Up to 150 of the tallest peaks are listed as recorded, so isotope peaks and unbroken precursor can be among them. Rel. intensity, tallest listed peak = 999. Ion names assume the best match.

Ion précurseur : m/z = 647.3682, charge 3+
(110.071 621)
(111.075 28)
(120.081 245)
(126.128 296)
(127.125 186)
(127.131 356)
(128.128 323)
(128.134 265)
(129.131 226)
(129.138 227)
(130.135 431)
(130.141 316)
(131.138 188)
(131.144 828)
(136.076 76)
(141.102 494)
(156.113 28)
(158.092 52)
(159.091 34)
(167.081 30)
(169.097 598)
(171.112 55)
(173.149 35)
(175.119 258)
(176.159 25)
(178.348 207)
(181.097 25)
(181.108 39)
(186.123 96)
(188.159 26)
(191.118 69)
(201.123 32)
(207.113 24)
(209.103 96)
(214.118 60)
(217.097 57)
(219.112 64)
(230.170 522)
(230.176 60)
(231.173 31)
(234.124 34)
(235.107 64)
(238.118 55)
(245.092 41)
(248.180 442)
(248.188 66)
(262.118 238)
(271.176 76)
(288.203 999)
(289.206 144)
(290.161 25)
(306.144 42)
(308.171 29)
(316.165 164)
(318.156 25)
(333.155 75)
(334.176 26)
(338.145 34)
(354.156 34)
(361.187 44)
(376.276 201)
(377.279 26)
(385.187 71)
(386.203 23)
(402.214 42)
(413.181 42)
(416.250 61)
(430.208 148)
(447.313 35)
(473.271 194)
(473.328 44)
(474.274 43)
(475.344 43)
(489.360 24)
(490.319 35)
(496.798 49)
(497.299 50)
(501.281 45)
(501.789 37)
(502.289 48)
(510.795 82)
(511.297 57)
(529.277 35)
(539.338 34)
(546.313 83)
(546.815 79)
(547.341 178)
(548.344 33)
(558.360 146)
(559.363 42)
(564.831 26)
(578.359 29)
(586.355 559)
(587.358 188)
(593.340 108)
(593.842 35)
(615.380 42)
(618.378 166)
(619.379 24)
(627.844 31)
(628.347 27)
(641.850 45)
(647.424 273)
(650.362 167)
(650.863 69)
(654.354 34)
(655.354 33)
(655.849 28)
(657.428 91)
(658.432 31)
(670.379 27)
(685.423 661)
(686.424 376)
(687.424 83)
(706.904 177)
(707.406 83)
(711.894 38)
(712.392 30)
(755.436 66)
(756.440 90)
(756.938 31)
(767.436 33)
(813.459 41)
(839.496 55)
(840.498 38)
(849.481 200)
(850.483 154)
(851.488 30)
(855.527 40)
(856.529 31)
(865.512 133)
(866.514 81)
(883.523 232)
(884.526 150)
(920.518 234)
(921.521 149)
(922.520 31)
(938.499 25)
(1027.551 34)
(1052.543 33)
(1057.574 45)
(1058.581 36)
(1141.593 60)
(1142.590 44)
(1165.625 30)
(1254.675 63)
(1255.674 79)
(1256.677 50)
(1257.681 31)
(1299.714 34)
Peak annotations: {"110.07": "imm(H)", "111.08": "imm(H) isotope", "126.13": "tag reporter", "127.13": "tag reporter", "127.13": "tag reporter", "128.13": "tag reporter", "128.13": "tag reporter", "129.13": "tag reporter", "129.14": "tag reporter", "130.14": "tag reporter", "130.14": "tag reporter", "131.14": "tag reporter", "131.14": "tag reporter", "136.08": "imm(Y)", "158.09": "y1-NH3", "159.09": "imm(W)", "171.11": "GL internal", "175.12": "y1", "181.11": "HA-CO internal", "207.11": "AY-CO internal", "209.10": "HA internal", "230.17": "whole tag", "231.17": "whole tag isotope", "235.11": "AY internal", "271.18": "y2-NH3", "288.20": "y2", "289.21": "y2 isotope", "306.14": "AYA internal", "334.18": "YAV internal", "386.20": "y3-NH3", "416.25": "b1", "473.27": "b2", "474.27": "b2 isotope", "501.79": "b7-H2O++", "510.80": "b7++", "511.30": "b7++ isotope", "546.31": "b8++", "546.82": "b8++ isotope", "558.36": "a3", "559.36": "a3 isotope", "586.36": "b3", "587.36": "b3 isotope", "615.38": "y5", "627.84": "b9++", "628.35": "b9++ isotope", "654.35": "b10-H2O++", "657.43": "a4", "658.43": "a4 isotope", "685.42": "b4", "686.42": "b4 isotope", "687.42": "b4 2nd isotope", "849.48": "y7", "850.48": "y7 isotope", "851.49": "y7 2nd isotope", "855.53": "a6", "856.53": "a6 isotope", "865.51": "b6-H2O", "866.51": "b6-H2O isotope", "883.52": "b6", "884.53": "b6 isotope", "920.52": "y8", "921.52": "y8 isotope", "922.52": "y8 2nd isotope", "1057.57": "y9", "1058.58": "y9 isotope", "1141.59": "y10-NH3", "1142.59": "y10-NH3 isotope", "1254.68": "b9", "1255.67": "y11", "1256.68": "y11 isotope", "1257.68": "y11 2nd isotope"}
Candidate sequences: {"[TMT6plex]-WGLVPTHAYAVLDIR": 0.99}
PTMs: a TMT 6/10/11-plex tag on the N-terminus | Error: -2.8 ppm | Explained intensity: 64% | Cleavages seen: 11 of 14 | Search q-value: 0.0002 | Residues the ladder does not order: P5-T6, V11-D13

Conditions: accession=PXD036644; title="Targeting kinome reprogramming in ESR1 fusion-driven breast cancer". Species listed for the study: Homo sapiens and Mus musculus. Sample conditions: material: patient-derived xenograft tumor; clinical group: ER-positive breast cancer; fraction: 04. Peptides were produced with trypsin as the protease. The instrument was LTQ Orbitrap, and the fragmentation method was HCD.